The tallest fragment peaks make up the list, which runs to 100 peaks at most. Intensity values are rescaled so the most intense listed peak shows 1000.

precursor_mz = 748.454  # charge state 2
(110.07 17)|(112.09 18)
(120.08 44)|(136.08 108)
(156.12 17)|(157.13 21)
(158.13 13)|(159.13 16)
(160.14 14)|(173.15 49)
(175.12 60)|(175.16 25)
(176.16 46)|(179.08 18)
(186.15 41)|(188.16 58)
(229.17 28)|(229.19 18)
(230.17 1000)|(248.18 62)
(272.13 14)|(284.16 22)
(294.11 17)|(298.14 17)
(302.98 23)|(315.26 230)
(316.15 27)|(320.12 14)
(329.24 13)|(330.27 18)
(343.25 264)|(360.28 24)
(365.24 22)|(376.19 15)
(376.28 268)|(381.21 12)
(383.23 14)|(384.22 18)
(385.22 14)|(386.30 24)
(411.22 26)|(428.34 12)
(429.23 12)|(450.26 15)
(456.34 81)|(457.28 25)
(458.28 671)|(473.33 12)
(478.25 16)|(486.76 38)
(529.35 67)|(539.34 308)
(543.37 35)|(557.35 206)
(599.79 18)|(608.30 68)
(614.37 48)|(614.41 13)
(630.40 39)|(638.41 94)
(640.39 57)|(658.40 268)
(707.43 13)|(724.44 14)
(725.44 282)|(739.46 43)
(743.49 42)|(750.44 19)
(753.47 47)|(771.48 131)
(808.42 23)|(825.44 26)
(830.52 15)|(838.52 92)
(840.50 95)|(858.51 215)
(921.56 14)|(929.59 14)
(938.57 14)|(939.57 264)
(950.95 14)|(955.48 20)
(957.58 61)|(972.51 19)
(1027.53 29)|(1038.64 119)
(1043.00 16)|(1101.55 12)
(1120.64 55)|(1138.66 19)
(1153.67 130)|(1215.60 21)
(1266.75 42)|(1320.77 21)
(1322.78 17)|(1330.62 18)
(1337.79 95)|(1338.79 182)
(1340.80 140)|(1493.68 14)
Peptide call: (+229.16)-IDVTISVYK(+229.16)
Conf.: 99%
Mods: a TMT 6/10/11-plex tag on the N-terminus and a TMT 6/10/11-plex tag on K9
Elemental formula: C64[13C]8H120N12[15N]2O19
Calculated monoisotopic mass: 1494.9063 Da
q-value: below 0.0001
Protein's organism: Equus caballus
Residues whose order the peaks leave open: none
Peak assignments:
cleaved tag 230.17
b(2) 458.28
y(2) 539.34
y(4) 725.44
b(4) 658.40
y(1) 376.28
b(1) 343.25
y(6) 939.57
a(1) 315.26
b(6) 858.51
b(3) 557.35
b(5) 771.48
y(8) 1153.67
y(7) 1038.64
imm(Y) 136.08
b(6)-H2O 840.50
y(3) 638.41
y(5) 838.52
a(3) 529.35
b(7) 957.58
b(4)-H2O 640.39
b(8) 1120.64
b(5)-H2O 753.47
p-H2O++ 739.46
a(5) 743.49
a(4) 630.40
int(DVT) 316.15
int(DVT-H2O) 298.14
a(6) 830.52
a(7) 929.59
y(6)-H2O 921.56
y(4)-H2O 707.43
int(DVTI) 429.23

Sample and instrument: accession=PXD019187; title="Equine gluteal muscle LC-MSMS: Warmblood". The sample originates from Equus caballus. Sample details: strain: Warmblood; material: gluteus medius muscle; mixed groups: myofibrillar myopathy and control horses in one TMT10 set; extract: RIPA buffer protein extract, tryptic peptides. Proteins were proteolysed with trypsin. Recorded on Q Exactive HF.